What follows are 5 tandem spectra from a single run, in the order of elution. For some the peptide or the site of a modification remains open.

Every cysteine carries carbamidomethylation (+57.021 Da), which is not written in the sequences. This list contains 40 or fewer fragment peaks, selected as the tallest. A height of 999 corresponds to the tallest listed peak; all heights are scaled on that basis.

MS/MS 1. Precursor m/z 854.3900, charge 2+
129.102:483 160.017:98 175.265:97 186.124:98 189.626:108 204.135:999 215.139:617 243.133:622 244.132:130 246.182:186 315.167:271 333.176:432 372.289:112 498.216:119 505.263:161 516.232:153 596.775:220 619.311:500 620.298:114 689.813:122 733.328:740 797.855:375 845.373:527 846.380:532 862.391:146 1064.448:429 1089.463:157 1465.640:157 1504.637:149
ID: LESADKSDQN(deam)NTAEGK (0.90); LESADKSDQNN(deam)TAEGK (0.05)
Elemental formula: C67H110N20O32
Share of listed intensity explained: 92%
Bond coverage: 10 of 15
Order not fixed by the main ion series: A4-D5, S7-D8, Q9-N10, T12-A13, G15-K16
Peak annotations for the first candidate:
129.102 483 y1-H2O
160.017 98 n/a
175.265 97 n/a
186.124 98 y2-H2O
189.626 108 n/a
204.135 999 y2
215.139 617 a2
243.133 622 b2
244.132 130 internal DK
246.182 186 n/a
315.167 271 y3-H2O
333.176 432 y3
372.289 112 n/a
498.216 119 b5-H2O
505.263 161 y5
516.232 153 b5
596.775 220 y11(2+)
619.311 500 y6
620.298 114 n/a
689.813 122 y13(2+)
733.328 740 y14(2+)
797.855 375 y15(2+)
845.373 527 prec-H2O(2+)
846.380 532 b8
862.391 146 y8
1064.448 429 y10
1089.463 157 b10
1465.640 157 y14
1504.637 149 b14

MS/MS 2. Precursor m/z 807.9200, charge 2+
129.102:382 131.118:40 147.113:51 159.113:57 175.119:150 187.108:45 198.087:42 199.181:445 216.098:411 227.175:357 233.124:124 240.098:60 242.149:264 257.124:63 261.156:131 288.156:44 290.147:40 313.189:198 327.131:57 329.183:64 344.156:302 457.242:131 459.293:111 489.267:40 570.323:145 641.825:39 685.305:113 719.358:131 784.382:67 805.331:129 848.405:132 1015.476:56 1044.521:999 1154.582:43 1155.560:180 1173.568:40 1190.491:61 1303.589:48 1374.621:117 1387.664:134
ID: ILSQQPVETEEVNK as its M+1 isotope (0.90)
Elemental formula: C69H116N18O26
Share of listed intensity explained: 71%
Bond coverage: 7 of 13
Order not fixed by the main ion series: S3-Q5, P6-V7, T9-E10, E11-V12
Peak annotations:
129.102 382 y1-H2O
131.118 40 n/a
147.113 51 y1
159.113 57 n/a
175.119 150 n/a
187.108 45 n/a
198.087 42 internal SQ-H2O
199.181 445 a2
216.098 411 internal SQ
227.175 357 b2
233.124 124 n/a
240.098 60 n/a
242.149 264 n/a
257.124 63 internal QQ
261.156 131 y2
288.156 44 n/a
290.147 40 n/a
313.189 198 n/a
327.131 57 n/a
329.183 64 internal LSQ
344.156 302 internal SQQ
457.242 131 internal LSQQ
459.293 111 n/a
489.267 40 y4
570.323 145 b5
641.825 39 n/a
685.305 113 internal PVETEE
719.358 131 y6
784.382 67 n/a
805.331 129 n/a
848.405 132 y7
1015.476 56 n/a
1044.521 999 y9
1154.582 43 y10-H2O
1155.560 180 y10-NH3
1173.568 40 n/a
1190.491 61 n/a
1303.589 48 n/a
1374.621 117 n/a
1387.664 134 y12

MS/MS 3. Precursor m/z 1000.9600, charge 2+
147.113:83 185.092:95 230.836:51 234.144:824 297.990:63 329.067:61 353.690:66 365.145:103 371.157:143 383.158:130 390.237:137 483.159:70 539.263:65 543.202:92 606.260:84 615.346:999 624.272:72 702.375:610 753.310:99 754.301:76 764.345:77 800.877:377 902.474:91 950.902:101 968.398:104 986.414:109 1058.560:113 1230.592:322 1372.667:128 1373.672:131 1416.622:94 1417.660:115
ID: QPSSPSGEGDGGELSPQGVSK as its M+1 isotope (0.75); Q(deam)PSSPSGEGDGGELSPQGVSK (0.15)
Peak annotations for the first candidate:
147.113 83 y1
185.092 95 internal PS
230.836 51 n/a
234.144 824 y2
297.990 63 n/a
329.067 61 n/a
353.690 66 n/a
365.145 103 n/a
371.157 143 internal PSGE
383.158 130 b4-NH3
390.237 137 y4
483.159 70 n/a
539.263 65 n/a
543.202 92 internal PSGEGD
606.260 84 n/a
615.346 999 y6
624.272 72 b7-NH3
702.375 610 y7
753.310 99 b8-NH3
754.301 76 n/a
764.345 77 n/a
800.877 377 y17(2+)
902.474 91 n/a
950.902 101 n/a
968.398 104 n/a
986.414 109 n/a
1058.560 113 y11
1230.592 322 y13
1372.667 128 n/a
1373.672 131 n/a
1416.622 94 n/a
1417.660 115 n/a

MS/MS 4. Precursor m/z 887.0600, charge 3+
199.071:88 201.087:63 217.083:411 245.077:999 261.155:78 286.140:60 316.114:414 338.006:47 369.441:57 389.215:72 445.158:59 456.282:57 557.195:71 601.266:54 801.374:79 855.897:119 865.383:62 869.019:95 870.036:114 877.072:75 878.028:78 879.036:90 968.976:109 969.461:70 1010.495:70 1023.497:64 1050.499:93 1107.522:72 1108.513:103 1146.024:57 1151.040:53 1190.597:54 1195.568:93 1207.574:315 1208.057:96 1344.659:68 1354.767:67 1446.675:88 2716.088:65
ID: DEAEDYYDVITHPMDFQTVQNK as its M+1 isotope (0.90)
Elemental formula: C116H168N28O42S
Share of listed intensity explained: 53%
Bond coverage: 7 of 21
Order not fixed by the main ion series: D1-E2, D5-T11, P13-V19, N21-K22
Peak annotations:
199.071 88 n/a
201.087 63 internal EA
217.083 411 a2
245.077 999 b2
261.155 78 y2
286.140 60 n/a
316.114 414 b3
338.006 47 n/a
369.441 57 n/a
389.215 72 y3
445.158 59 b4
456.282 57 n/a
557.195 71 n/a
601.266 54 n/a
801.374 79 n/a
855.897 119 n/a
865.383 62 n/a
869.019 95 n/a
870.036 114 n/a
877.072 75 n/a
878.028 78 n/a
879.036 90 n/a
968.976 109 n/a
969.461 70 n/a
1010.495 70 n/a
1023.497 64 n/a
1050.499 93 n/a
1107.522 72 y18(2+)
1108.513 103 n/a
1146.024 57 n/a
1151.040 53 n/a
1190.597 54 n/a
1195.568 93 n/a
1207.574 315 y10
1208.057 96 n/a
1344.659 68 y11
1354.767 67 n/a
1446.675 88 n/a
2716.088 65 n/a

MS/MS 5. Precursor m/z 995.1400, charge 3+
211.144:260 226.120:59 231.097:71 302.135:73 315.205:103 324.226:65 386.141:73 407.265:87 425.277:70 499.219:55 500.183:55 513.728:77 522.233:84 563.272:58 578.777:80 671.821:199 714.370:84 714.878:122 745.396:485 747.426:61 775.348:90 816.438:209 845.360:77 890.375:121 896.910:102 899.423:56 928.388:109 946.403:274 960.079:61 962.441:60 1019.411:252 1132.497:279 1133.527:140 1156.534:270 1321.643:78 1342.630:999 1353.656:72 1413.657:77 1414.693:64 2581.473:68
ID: (ac)-SDKDDIETPLLTEAAPILEDGNCEPAK (0.90)
Elemental formula: C126H203N31O50S
Share of listed intensity explained: 63%
Bond coverage: 11 of 26
Order not fixed by the main ion series: S1-E7, L11-A14, P16-I17, G21-E24, P25-K27
Peak annotations:
211.144 260 internal PL
226.120 59 n/a
231.097 71 internal ET
302.135 73 internal TEA
315.205 103 y3
324.226 65 n/a
386.141 73 n/a
407.265 87 n/a
425.277 70 internal TPLL
499.219 55 n/a
500.183 55 n/a
513.728 77 n/a
522.233 84 b9(2+)
563.272 58 n/a
578.777 80 b10(2+)
671.821 199 y12(2+)
714.370 84 n/a
714.878 122 n/a
745.396 485 n/a
747.426 61 n/a
775.348 90 y7
816.438 209 n/a
845.360 77 b7
890.375 121 y8
896.910 102 n/a
899.423 56 n/a
928.388 109 b8-H2O
946.403 274 b8
960.079 61 n/a
962.441 60 n/a
1019.411 252 y9
1132.497 279 y10
1133.527 140 n/a
1156.534 270 b10
1321.643 78 n/a
1342.630 999 y12
1353.656 72 b12-NH3
1413.657 77 y13
1414.693 64 n/a
2581.473 68 n/a

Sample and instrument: This sample is of Homo sapiens origin. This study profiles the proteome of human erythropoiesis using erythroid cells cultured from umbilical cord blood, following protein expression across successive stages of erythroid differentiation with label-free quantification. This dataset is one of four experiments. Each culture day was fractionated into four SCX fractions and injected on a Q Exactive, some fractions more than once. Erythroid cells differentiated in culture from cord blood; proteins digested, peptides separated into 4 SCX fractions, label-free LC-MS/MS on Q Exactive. Recorded for this sample: material: erythroid cells differentiated from umbilical cord blood; fraction: SCX fraction 1; method: label-free, Q Exactive. Proteolysis was carried out with trypsin. Fragmentation method: HCD.